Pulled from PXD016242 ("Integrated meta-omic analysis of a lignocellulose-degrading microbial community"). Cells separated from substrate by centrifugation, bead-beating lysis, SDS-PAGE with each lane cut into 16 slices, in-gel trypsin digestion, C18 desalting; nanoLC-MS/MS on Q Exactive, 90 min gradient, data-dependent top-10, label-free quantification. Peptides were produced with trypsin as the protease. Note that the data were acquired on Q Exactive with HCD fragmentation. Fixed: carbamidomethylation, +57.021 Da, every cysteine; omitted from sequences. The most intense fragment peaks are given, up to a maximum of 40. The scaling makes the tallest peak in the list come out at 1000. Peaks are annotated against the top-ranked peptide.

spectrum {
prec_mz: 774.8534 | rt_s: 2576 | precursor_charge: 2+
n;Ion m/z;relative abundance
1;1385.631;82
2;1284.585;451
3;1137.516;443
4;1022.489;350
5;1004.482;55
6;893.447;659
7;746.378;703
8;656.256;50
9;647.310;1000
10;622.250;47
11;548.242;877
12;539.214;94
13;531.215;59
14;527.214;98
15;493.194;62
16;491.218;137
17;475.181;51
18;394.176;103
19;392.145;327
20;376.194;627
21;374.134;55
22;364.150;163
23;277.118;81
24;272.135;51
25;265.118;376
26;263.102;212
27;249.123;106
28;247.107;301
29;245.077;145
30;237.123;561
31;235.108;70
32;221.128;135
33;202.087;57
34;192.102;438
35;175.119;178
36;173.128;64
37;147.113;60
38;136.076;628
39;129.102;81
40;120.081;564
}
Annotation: 120.081 immonium F, 136.076 immonium Y, 175.119 y1, 221.128 internal-TF-CO, 235.108 internal-FD-CO, 237.123 a2, 245.077 internal-DE, 247.107 b2-H2O, 249.123 internal-TF, 263.102 internal-FD, 265.118 b2, 272.135 y2-NH3, 277.118 internal-EF, 364.150 internal-TFD, 374.134 internal-FDE-H2O, 376.194 y3, 392.145 internal-FDE, 394.176 b3-H2O, 491.218 y4, 493.194 internal-TFDE, 527.214 b4, 531.215 y5-NH3, 539.214 internal-FDEF, 548.242 y5, 647.310 y6, 656.256 b5, 746.378 y7, 893.447 y8, 1004.482 y9-H2O, 1022.489 y9, 1137.516 y10, 1284.585 y11, 1385.631 y12
Candidate peptides:
#1 YTFDEFVVGDSNR, 0.99
PTMs: none
Molecular formula: C69H97N17O24
Monoisotopic mass: 1547.6892 Da
Bonds covered: 11 of 12
Protein: Chromosomal replication initiator protein DnaA (dnaA, B5Y6N7)
Protein positions: 210-222
Measured neutral mass: 1547.692 Da
Stretches of unproven order: S11-N12